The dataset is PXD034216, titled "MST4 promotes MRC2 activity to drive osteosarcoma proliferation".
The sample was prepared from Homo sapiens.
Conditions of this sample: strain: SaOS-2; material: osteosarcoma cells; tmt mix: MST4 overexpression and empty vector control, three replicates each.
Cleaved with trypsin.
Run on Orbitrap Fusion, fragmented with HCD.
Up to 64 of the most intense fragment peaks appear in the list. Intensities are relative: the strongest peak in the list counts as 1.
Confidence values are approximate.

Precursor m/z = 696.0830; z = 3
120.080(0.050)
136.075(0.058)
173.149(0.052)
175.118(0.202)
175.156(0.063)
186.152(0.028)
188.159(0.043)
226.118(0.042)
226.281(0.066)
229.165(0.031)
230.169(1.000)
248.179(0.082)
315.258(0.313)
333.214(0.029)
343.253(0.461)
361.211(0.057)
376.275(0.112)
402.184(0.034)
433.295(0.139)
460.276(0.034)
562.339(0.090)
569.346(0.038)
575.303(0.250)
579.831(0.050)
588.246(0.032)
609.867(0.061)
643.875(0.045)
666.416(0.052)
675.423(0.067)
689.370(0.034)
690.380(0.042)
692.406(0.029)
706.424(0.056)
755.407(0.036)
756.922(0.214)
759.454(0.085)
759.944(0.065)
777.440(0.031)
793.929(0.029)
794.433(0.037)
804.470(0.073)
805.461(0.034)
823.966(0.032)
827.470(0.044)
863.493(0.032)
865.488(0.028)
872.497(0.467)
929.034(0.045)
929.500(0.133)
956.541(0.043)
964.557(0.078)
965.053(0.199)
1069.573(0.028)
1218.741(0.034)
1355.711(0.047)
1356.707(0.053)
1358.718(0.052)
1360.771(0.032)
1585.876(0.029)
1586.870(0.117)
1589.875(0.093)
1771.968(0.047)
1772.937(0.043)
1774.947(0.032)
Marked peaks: 376.28 -> y1 | 433.30 -> y2 | 562.34 -> y3 | 675.42 -> y4 | 804.47 -> y5 | 1218.74 -> y7 | 609.87 -> y7++ | 666.42 -> y8++ | 759.45 -> y10++ | 823.97 -> y11++ | 872.50 -> y12++ | 343.25 -> b1 | 569.35 -> b3 | 755.41 -> b5 | 827.47 -> b11++ | 863.49 -> y12-H2O++ | 315.26 -> a1 | 230.17 -> cleaved tag
Possible identities:
1. [TMT6plex]-LPEGELGK[TMT6plex]EIEGK[TMT6plex] (confidence 0.99)
PTMs: a TMT 6/10/11-plex tag on the N-terminus, a TMT 6/10/11-plex tag on K8 and a TMT 6/10/11-plex tag on K13 | Theoretical neutral mass: 2085.2290 Da | Bond coverage: 10 of 12 | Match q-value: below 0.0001 | Source protein: Eukaryotic translation initiation factor 5A-2 (EIF5A2, Q9GZV4) | Measured neutral mass: 2085.227 Da